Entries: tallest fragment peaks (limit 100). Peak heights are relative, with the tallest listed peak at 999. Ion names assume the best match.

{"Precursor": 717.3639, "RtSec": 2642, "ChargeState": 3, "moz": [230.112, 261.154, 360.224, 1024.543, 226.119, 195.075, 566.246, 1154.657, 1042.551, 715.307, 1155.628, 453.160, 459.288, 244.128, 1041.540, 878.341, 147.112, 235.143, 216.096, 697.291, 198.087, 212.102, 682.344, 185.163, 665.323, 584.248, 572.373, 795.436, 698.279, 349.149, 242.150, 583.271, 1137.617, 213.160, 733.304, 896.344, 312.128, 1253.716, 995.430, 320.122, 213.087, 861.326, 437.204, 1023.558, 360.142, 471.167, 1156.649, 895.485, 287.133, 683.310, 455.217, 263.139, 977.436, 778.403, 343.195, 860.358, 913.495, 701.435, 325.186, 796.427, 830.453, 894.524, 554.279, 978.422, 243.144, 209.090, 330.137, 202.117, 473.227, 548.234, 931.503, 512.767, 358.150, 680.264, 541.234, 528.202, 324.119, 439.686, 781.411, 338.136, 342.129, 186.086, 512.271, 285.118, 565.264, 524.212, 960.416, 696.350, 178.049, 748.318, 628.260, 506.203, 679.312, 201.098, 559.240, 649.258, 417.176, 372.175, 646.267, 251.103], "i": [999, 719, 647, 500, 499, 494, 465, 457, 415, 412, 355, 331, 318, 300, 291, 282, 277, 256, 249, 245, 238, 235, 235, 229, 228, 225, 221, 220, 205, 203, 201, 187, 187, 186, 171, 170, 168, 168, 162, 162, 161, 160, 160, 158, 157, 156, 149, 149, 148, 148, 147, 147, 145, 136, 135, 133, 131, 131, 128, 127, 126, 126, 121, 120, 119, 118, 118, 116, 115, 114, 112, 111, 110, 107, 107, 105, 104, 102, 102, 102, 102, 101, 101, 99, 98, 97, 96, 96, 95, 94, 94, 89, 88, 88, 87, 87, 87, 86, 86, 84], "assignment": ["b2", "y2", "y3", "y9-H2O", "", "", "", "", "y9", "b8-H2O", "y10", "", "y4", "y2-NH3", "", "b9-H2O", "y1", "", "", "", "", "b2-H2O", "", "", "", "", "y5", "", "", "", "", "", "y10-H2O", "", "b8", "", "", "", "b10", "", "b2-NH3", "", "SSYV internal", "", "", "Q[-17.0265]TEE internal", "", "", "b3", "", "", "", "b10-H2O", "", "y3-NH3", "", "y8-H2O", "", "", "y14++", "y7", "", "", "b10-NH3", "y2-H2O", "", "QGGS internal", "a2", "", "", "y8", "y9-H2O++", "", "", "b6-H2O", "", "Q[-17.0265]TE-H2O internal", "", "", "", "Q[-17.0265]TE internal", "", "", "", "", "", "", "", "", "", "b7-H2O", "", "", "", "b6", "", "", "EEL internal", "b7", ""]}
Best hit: TQGGSQSSYVLQ[-17.0265]TEELVVNK
Confidence in the match: favoured, 75%
Neutral mass: 2149.070 Da

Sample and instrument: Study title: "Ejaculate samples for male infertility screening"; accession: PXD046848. The sample comes from Homo sapiens. The study compares the proteome of whole ejaculate with the proteomes of seminal plasma and spermatozoa separated from the same ejaculate. The aim is to judge whether ejaculate can serve as a simple specimen for protein markers of male fertility. Semen came from three healthy normozoospermic fertile donors; each fraction was measured by label-free shotgun proteomics with technical replicate injections. Experimental condition: material: seminal plasma; clinical group: healthy normozoospermic fertile. The protease here was trypsin. Tandem mass spectra were obtained on Q Exactive HF.